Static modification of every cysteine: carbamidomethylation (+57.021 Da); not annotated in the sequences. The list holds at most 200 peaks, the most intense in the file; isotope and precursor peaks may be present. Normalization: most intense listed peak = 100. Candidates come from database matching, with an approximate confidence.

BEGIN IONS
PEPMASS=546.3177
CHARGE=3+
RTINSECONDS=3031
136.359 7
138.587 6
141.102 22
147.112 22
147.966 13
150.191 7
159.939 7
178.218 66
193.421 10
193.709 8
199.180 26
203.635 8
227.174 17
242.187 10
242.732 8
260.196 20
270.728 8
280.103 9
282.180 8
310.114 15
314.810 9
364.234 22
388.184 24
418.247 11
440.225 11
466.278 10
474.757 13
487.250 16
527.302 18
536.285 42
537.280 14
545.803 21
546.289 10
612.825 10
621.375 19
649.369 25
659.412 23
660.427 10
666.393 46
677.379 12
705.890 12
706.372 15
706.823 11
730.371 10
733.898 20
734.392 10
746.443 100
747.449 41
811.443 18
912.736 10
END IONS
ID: LLHGDIK[+114.0429]SSNVVIK
How sure: almost certain, 99%
Other candidates: n/a
Modifications: a diglycine remnant of ubiquitin on K7 | Share of listed intensity explained: 46% | Cleavages seen: 8 of 13 | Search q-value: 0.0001 | Protein match: Lymphokine-activated killer T-cell-originated protein kinase (PBK, Q96KB5) | Order taken from the database: G4-D5, S9-V12
Marked peaks: 147.112 = y1+, 199.180 = a2+, 227.174 = b2+, 242.187 = y2-H2O+, 260.196 = y2+, 310.114 = internal HGD, 364.234 = b3+, 388.184 = internal SSNV, 536.285 = b5+, 621.375 = a6+, 649.369 = b6+, 659.412 = y6+, 705.890 = y12++, 746.443 = y7+, 747.449 = y7+ 13C

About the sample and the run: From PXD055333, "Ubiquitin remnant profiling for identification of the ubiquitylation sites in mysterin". Organism(s): Homo sapiens. Digest: trypsin. Tandem mass spectra were obtained on Orbitrap Fusion Lumos by means of HCD fragmentation.